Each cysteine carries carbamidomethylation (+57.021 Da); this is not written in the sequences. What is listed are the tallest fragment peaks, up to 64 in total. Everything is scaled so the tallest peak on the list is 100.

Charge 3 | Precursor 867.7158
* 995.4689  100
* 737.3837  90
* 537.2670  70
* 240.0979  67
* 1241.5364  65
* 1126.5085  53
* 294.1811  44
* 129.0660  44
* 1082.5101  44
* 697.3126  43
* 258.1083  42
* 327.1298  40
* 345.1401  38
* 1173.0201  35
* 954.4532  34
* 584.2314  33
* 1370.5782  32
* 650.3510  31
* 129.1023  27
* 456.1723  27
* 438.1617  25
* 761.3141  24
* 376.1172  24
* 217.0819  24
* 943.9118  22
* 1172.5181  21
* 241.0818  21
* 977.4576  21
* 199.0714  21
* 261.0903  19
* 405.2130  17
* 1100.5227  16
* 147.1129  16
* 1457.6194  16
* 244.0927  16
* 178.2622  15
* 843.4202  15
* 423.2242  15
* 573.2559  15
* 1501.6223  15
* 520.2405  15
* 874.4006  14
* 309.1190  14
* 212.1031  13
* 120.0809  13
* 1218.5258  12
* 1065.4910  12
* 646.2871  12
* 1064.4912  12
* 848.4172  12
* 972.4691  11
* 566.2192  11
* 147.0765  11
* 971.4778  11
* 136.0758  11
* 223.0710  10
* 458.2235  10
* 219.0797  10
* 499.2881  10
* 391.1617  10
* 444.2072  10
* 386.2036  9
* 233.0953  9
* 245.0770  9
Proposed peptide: EQSEQLKEQMEDMEESINEFK, secure, 99%
Matched intensity: 84%
Cleavages seen: 17 of 20
Protein match: Structural maintenance of chromosomes protein 4 (SMC4, Q12267)
Protein positions: 1063-1083
Taxon: Saccharomyces cerevisiae
Precursor neutral mass: 2600.126 Da
Order taken from the database: E1-Q2, Q5-L6
Annotated peaks: 120.08: immonium F | 129.10: y1-H2O | 147.11: y1 | 199.07: int(SE-H2O) | 217.08: int(SE) | 233.10: int(ME-CO) | 240.10: b2-H2O | 241.08: b2-NH3 | 244.09: int(NE) | 245.08: int(ED) | 258.11: b2 | 261.09: int(ME) | 294.18: y2 | 327.13: b3-H2O | 345.14: b3 | 376.12: int(MED) | 386.20: int(KEQ) | 391.16: int(NEF) | 405.21: y3-H2O | 423.22: y3 | 444.21: int(ESIN) | 456.17: b4-H2O | 458.22: int(SEQL) | 499.29: int(EQLK) | 520.24: y4-NH3 | 537.27: y4 | 584.23: b5-H2O | 650.35: y5 | 697.31: b6-H2O | 737.38: y6 | 843.42: b7 | 848.42: y7-H2O | 943.91: y15²⁺ | 954.45: b8-H2O | 972.47: b8 | 977.46: y8-H2O | 995.47: y8 | 1064.49: y17²⁺ | 1082.51: b9-H2O | 1100.52: b9 | 1126.51: y9 | 1172.52: y19²⁺ | 1173.02: y19²⁺+i | 1241.54: y10 | 1370.58: y11 | 1457.62: b12-H2O | 1501.62: y12

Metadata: The sample was taken from Saccharomyces cerevisiae. Conditions of this sample: material: recombinant full-length Sgo1 with condensin holo-complex; treatment: BS3 crosslinking; extract: gel band, GluC then trypsin digest. The digesting enzyme was trypsin. Instrument used: Orbitrap Fusion Lumos.